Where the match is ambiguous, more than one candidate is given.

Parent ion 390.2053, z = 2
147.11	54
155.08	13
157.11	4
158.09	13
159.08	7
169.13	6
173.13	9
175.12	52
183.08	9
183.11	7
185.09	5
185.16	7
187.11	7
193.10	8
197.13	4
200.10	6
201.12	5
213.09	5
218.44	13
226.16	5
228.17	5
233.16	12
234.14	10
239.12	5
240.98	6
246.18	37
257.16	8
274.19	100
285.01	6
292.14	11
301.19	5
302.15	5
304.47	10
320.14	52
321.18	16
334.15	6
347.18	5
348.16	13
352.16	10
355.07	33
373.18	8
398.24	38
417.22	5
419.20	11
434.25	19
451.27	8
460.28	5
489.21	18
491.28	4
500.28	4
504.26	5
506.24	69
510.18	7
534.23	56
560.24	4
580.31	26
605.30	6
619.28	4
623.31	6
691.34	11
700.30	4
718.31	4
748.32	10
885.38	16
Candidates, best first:
- [Gln->pyro-Glu]-QAHVDVK [fairly high]
Modified residues: cyclisation to pyroglutamate on the N-terminus | Formula: C34H54N10O11 | Calculated mass: 778.3974 Da | Error: -1.7 ppm | Matched intensity: 38% | Bond coverage: 5 of 6 | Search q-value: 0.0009 | Protein's organism: Homo sapiens | Observed mass: 778.396 Da
Annotation: 147.11: y1, 155.08: a2, 183.08: b2, 228.17: y2-H2O, 246.18: y2, 292.14: a3, 320.14: b3, 352.16: internal-HVD, 419.20: b4, 460.28: y4, 506.24: a5, 534.23: b5, 580.31: y5-NH3

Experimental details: Organism(s): Homo sapiens. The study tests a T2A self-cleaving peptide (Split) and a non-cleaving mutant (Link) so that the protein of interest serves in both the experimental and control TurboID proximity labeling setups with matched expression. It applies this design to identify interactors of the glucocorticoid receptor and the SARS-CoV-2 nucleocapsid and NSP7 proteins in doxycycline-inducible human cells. The sample: material: cells; extract: streptavidin pull-down of biotinylated proteins. The peptides result from digestion with trypsin. The data come from Q Exactive HF. Charge deconvolution was applied to those fragments whose charge was readable.